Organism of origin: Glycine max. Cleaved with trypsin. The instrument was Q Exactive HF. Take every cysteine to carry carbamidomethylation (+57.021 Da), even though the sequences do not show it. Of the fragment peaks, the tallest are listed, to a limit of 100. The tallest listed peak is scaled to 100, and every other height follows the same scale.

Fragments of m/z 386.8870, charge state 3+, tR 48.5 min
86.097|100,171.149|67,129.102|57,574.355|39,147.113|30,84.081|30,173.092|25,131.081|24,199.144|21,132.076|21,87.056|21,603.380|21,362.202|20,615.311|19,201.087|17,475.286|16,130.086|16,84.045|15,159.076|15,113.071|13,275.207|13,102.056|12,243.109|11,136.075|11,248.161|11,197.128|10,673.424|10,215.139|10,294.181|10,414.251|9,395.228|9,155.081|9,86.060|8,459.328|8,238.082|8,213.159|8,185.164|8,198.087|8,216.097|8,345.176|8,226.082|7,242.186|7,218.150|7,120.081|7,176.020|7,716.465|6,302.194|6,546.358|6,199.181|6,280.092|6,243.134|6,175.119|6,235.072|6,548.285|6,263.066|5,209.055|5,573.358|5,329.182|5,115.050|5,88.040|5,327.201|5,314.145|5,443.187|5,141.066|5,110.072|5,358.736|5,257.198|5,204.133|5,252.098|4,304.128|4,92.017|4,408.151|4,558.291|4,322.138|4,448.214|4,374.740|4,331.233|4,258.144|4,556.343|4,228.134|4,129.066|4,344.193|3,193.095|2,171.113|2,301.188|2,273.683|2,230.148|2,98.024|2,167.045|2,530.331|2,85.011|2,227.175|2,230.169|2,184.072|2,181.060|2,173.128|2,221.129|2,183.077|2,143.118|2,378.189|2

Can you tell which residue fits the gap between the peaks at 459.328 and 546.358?
The separation is 87.030, consistent with serine (S) at residue mass 87.032.

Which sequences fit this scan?
- NQAEIGSALKK | 0.99

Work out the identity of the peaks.
immonium E-H2O at 84.045 | immonium K-NH3 at 84.081 | immonium L/I at 86.097 | a(1) at 87.056 | immonium E at 102.056 | y(1)-H2O at 129.102 | y(1)-NH3 at 130.086 | y(1) at 147.113 | int. GSA-H2O at 198.087 | int. GSA at 216.097 | b(2)-NH3 at 226.082 | y(4)++ at 230.169 | b(2) at 243.109 | y(2)-H2O at 257.198 | int. IGS at 258.144 | y(5)++ at 273.683 | y(2) at 275.207 | y(6)++ at 302.194 | b(3) at 314.145 | int. IGSA at 329.182 | y(7)++ at 358.736 | y(8)-H2O++ at 414.251 | b(4) at 443.187 | y(4) at 459.328 | y(5) at 546.358 | y(6) at 603.380 | y(7) at 716.465

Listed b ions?
b2, b3 and b4.